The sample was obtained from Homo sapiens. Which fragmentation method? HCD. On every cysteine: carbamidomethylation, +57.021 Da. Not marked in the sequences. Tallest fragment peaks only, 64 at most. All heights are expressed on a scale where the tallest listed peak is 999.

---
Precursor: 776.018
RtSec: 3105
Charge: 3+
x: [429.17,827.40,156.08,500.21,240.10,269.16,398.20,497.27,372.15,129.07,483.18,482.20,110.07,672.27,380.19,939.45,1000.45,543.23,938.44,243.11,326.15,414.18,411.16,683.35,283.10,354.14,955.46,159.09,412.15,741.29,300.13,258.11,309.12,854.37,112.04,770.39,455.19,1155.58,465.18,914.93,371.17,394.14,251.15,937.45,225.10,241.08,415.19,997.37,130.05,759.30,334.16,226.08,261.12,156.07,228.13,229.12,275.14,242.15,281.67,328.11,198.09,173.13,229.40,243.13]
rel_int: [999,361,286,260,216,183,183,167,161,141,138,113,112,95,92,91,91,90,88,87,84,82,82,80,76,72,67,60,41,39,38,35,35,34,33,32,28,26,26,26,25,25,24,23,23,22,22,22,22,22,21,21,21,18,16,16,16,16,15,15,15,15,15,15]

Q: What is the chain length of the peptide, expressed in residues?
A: Residue count: 21.

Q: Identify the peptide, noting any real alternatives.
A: [Acetyl]-SQNGAPGMQEESLQGSWVELH
Conf.: secure, 99%

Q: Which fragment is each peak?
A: 110.07 is imm. H | 129.07 is internal-GA | 130.05 is b1 | 156.08 is y1 | 159.09 is imm. W | 240.10 is b2-18 | 241.08 is b2-17 | 242.15 is internal-LQ | 243.11 is internal-QN | 243.13 is internal-EL | 251.15 is y2-18 | 258.11 is b2 | 269.16 is y2 | 300.13 is internal-QNG | 354.14 is b3-18 | 371.17 is internal-QNGA | 372.15 is b3 | 380.19 is y3-18 | 398.20 is y3 | 411.16 is b4-18 | 412.15 is b4-17 | 414.18 is internal-PGMQ | 429.17 is b4 | 482.20 is b5-18 | 483.18 is b5-17 | 497.27 is y4 | 500.21 is b5 | 543.23 is internal-PGMQE | 672.27 is internal-PGMQEE | 683.35 is y5 | 827.40 is y7 | 937.45 is y8-18 | 938.44 is y8-17 | 939.45 is y8-17 M+1 | 955.46 is y8 | 1155.58 is y10

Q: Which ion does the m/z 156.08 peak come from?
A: The identity of the m/z 156.08 peak is y1: the last residue (H), charge 1+.

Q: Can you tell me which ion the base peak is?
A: The signal at m/z 429.17 is annotated b4: the first 4 residues (SQNG), charge 1+.

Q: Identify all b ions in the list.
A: b1, b2, b3, b4 and b5.